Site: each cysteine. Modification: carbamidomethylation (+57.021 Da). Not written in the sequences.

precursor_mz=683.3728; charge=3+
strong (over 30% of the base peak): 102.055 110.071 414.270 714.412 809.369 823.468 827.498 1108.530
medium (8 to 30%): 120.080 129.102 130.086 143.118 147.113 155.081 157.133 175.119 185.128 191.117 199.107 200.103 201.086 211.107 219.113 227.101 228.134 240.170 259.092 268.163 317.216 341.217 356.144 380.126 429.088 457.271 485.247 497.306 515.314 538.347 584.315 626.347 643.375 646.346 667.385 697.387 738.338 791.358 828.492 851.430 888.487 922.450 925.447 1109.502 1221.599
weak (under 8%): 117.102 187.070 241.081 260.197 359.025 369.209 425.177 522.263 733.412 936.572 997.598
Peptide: AAELHTDALEGLIAQTPGIK
Probability correct: 99%
Chemical formula: C90H150N24O30
Calculated mass: 2047.0950 Da
Intensity explained: 61%
Bonds covered: 14 of 19
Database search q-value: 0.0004
Precursor neutral mass: 2047.097 Da
Order taken from the database: A1-H5, T6-D7
Fragment ions:
immonium E	102.055
immonium H	110.071
y_1-H2O	129.102
y_1-NH3	130.086
y_1	147.113
int PG	155.081
int AL-CO	157.133
int AL	185.128
int DA	187.070
int TP	199.107
int AQ	200.103
int AE	201.086
y_2	260.197
int PGI	268.163
y_3	317.216
int TPGI	369.209
y_4	414.270
int HTDA	425.177
y_5-H2O	497.306
y_5	515.314
b_5	522.263
y_6-NH3	626.347
y_6	643.375
y_7-NH3	697.387
y_7	714.412
b_7	738.338
b_8-H2O	791.358
b_8	809.369
y_8	827.498
b_9	922.450
y_10	997.598
b_11	1108.530
b_12	1221.599

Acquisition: Digestion was done with trypsin. Instrument: Q Exactive (fragmentation by HCD).